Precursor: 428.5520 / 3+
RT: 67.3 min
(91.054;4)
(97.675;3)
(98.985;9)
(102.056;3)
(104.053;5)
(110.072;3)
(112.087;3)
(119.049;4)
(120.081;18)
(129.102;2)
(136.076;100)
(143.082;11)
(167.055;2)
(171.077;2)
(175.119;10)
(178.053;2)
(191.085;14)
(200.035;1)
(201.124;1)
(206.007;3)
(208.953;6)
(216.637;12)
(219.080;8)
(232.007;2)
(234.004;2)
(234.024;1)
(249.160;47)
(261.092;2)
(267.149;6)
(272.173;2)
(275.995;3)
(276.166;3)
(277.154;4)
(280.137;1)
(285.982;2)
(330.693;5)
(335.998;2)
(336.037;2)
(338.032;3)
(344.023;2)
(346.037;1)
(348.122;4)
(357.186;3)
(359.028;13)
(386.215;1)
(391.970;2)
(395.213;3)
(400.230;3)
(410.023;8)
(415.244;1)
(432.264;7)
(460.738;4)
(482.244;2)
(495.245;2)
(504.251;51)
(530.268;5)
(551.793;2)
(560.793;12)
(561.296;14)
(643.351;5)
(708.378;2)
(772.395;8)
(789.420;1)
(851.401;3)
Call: YISMEIDRTR
Assignment confidence: high
PTMs: none
Precursor error: +0.2 ppm
Cleavages seen: 8 of 9
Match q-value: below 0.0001
Protein match: Fungal lipase-type domain-containing protein (LtaPh_3521900, A0A640KYU5)
Protein positions: 90-99
Measured neutral mass: 1282.634 Da
Order taken from the database: I6-D7
Identified fragments:
175.119 y1
276.166 y2
432.264 y3
216.637 y3++
330.693 y5++
789.420 y6
395.213 y6++
460.738 y7++
504.251 y8++
560.793 y9++
277.154 b2
415.244 y3-NH3
530.268 y4-NH3
643.351 y5-NH3
772.395 y6-NH3
495.245 y8-H2O++
249.160 a2
191.085 internal-SM-CO
201.124 internal-IS
219.080 internal-SM
261.092 internal-ME
348.122 internal-SME
102.056 E immonium
104.053 M immonium
112.087 R-NH3 immonium
136.076 Y immonium
561.296 y9++ 13C

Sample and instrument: Species listed for the study: Leishmania tarentolae and Trypanosoma cruzi cruzi. The protease used was trypsin. Data were collected with HCD fragmentation on Q Exactive.